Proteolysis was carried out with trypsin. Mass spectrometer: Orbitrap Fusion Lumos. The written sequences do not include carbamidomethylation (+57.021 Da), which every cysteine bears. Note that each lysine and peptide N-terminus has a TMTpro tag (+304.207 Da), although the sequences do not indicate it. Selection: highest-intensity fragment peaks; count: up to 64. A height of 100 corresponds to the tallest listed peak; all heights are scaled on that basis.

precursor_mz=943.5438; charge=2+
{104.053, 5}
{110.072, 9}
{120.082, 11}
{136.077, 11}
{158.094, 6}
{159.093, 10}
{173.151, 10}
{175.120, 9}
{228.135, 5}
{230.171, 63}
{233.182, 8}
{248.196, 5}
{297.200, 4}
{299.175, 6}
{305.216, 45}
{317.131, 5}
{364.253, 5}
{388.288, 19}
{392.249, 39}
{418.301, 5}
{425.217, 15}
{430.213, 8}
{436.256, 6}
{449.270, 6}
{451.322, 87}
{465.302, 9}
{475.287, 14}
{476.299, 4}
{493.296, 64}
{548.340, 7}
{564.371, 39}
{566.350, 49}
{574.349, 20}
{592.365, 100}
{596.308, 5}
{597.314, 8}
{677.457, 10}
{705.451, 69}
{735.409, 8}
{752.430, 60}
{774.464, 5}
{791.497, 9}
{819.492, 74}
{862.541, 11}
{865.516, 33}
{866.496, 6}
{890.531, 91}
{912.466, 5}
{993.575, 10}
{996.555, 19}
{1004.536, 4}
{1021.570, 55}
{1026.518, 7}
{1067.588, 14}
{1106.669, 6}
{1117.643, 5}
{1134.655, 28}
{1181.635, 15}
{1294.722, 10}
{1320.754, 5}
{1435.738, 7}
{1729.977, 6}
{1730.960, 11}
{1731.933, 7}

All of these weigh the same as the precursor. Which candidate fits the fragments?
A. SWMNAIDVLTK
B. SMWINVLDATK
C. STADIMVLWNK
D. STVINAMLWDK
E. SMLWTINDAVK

Chosen: D (STVINAMLWDK). Match counts for b and y ions: 3 for A, 3 for B, 4 for C, 16 for D and 3 for E.

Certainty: near certain, 99%
Peak assignments: Imm-M (104.053), Imm-W (159.093), IN internal (228.135), INA internal (299.175), cleaved tag (305.216), NAM internal (317.131), a(1) (364.253), b(1) (392.249), INAM internal (430.213), y(1) (451.322), a(2) (465.302), b(2)-18 (475.287), b(2) (493.296), y(2)-18 (548.340), a(3) (564.371), y(2) (566.350), b(3)-18 (574.349), b(3) (592.365), a(4) (677.457), b(4) (705.451), y(3)-17 (735.409), y(3) (752.430), a(5) (791.497), b(5) (819.492), a(6) (862.541), y(4) (865.516), b(6) (890.531), a(7) (993.575), y(5) (996.555), b(7)-17 (1004.536), b(7) (1021.570), y(6) (1067.588), b(8) (1134.655), y(7) (1181.635), y(8) (1294.722)